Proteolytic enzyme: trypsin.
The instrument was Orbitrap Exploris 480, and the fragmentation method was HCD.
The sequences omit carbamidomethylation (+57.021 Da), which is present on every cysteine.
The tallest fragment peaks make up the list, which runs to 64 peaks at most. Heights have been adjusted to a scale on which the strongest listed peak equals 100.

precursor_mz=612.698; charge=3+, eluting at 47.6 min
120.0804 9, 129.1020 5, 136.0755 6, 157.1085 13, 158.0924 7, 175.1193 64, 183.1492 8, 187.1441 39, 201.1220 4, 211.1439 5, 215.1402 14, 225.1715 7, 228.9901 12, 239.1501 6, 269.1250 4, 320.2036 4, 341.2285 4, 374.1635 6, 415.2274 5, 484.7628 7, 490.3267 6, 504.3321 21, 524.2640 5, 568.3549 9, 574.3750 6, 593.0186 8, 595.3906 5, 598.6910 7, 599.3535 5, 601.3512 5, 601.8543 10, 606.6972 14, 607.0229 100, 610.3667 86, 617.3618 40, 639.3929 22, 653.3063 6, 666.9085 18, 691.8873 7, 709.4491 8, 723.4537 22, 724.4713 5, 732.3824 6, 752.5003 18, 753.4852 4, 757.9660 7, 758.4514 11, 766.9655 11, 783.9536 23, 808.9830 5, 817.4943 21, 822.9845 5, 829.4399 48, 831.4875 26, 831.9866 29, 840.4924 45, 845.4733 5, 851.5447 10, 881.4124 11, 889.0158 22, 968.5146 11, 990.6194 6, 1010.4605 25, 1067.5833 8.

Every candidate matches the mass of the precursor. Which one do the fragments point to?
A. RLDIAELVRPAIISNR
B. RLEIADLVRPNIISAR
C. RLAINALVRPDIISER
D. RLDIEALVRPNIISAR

C. Matched fragment ions of the b and y series: 4 for A, 4 for B, 20 for C and 4 for D.

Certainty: almost certain
Peak labels: y1+ (175.1193) | y5+ (617.3618) | y6+ (732.3824) | y7+ (829.4399) | y7++ (415.2274) | y10++ (599.3535) | y12++ (691.8873) | y14++ (783.9536) | y15++ (840.4924) | b3+ (341.2285) | b5+ (568.3549) | b6+ (639.3929) | b6++ (320.2036) | b8+ (851.5447) | b9++ (504.3321) | b11++ (610.3667) | b12++ (666.9085) | b13++ (723.4537) | b14++ (766.9655) | b15++ (831.4875) | y1-H2O+ (157.1085) | y1-NH3+ (158.0924) | y3-NH3+ (374.1635) | y8-NH3+ (968.5146) | y8-NH3++ (484.7628) | y9-NH3+ (1067.5833) | y15-NH3++ (831.9866) | b9-NH3+ (990.6194) | b11-NH3++ (601.8543) | b14-H2O++ (757.9660) | b14-NH3++ (758.4514) | b15-NH3++ (822.9845) | prec-H2O+++ (606.6972) | prec-NH3+++ (607.0229) | internal IS (201.1220)